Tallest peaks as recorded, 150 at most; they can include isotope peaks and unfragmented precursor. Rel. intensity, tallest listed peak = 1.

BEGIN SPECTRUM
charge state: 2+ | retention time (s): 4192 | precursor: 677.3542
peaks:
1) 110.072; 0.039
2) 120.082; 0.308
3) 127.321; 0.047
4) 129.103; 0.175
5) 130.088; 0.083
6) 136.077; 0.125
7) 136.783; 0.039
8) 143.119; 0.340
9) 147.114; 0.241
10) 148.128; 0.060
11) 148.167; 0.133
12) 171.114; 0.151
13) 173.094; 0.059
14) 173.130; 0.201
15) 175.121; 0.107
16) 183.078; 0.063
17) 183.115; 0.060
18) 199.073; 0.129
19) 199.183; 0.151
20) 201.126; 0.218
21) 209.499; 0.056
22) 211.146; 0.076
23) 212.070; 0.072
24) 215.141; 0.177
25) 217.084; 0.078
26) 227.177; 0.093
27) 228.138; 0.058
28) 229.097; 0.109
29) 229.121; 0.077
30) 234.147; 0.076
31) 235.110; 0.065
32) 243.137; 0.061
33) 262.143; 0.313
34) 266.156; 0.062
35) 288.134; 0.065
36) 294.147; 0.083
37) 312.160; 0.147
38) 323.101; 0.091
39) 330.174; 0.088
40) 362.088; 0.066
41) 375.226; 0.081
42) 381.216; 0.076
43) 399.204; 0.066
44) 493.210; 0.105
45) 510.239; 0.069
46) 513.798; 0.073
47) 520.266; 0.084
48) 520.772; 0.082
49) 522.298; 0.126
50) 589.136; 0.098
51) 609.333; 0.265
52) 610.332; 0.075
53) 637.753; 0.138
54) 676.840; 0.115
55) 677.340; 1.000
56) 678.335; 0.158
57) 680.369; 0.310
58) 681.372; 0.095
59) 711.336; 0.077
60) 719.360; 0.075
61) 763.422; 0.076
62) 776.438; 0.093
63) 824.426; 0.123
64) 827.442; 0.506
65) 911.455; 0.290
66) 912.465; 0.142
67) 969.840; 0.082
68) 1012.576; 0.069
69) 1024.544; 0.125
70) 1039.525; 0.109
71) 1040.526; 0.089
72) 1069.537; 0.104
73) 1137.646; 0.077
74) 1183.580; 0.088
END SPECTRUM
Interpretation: ESILSLNTDFSK - secure
Modifications: none
Monoisotopic mass: 1352.6824 Da
Precursor error: +8.5 ppm
Bonds covered: 8 of 11
Annotated peaks:
imm F 120.082
y8 911.455
y1 147.114
y1-H2O 129.103
b3-H2O 312.160
y8 M+1 912.465
b2-H2O 199.073
y9 1024.544
y7 824.426
y1-NH3 130.088
b2 217.084
y6 711.336
y2 234.147
y3 381.216

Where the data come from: Proteolysis: trypsin. Acquisition details: instrument Orbitrap Fusion, fragmentation HCD.